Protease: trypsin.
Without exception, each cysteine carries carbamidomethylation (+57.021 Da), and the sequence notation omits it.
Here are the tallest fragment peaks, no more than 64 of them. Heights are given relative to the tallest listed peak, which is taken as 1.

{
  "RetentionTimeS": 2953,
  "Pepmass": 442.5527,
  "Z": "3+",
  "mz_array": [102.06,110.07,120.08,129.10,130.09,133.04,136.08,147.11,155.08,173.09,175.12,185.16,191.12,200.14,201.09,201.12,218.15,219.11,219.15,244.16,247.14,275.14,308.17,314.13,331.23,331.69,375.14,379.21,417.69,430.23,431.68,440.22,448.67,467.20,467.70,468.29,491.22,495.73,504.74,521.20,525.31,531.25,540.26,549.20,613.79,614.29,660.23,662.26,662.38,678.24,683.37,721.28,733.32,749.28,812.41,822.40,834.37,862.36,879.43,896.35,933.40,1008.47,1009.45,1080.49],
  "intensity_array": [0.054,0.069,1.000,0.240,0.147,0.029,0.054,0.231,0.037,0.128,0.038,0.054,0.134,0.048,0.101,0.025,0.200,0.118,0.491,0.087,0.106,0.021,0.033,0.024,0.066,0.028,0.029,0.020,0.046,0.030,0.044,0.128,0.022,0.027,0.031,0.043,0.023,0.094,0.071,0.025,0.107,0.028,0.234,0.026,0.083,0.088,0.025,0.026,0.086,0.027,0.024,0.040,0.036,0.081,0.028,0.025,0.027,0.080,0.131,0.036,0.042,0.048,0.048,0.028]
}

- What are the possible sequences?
  VFAEGCHGHLAK
Probability correct: 99%
Also possible: none close

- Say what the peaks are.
  147.11 y1+, 218.15 y2+, 331.23 y3+, 468.29 y4+, 525.31 y5+, 331.69 y6++, 822.40 y7+, 879.43 y8+, 440.22 y8++, 1008.47 y9+, 504.74 y9++, 540.26 y10++, 613.79 y11++, 247.14 b2+, 129.10 y1-H2O+, 130.09 y1-NH3+, 200.14 y2-H2O+, 201.12 y2-NH3+, 495.73 y9-H2O++, 531.25 y10-H2O++, 219.15 a2+, 173.09 int AE-CO, 191.12 int FA-CO, 201.09 int AE, 219.11 int FA, 308.17 int GHL, 379.21 int GHLA, 102.06 imm E, 110.07 imm H, 120.08 imm F, 133.04 imm C(cam), 614.29 y11++ iso1